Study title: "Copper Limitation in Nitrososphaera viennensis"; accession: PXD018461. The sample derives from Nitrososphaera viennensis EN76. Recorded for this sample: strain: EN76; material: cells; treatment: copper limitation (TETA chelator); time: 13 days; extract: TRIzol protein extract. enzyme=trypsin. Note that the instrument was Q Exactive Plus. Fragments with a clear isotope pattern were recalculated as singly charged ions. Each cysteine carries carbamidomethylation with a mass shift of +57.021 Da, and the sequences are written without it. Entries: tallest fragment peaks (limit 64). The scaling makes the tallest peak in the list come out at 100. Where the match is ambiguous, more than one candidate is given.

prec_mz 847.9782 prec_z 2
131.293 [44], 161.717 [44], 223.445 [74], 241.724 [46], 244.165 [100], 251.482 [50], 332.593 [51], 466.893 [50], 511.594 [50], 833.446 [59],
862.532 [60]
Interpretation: HGILFQHPLIHSAPK
Confidence: 60%
Other contenders: nothing close
Precursor neutral mass: 1693.942 Da
Peak labels:
244.165	y2
833.446	b7
862.532	y8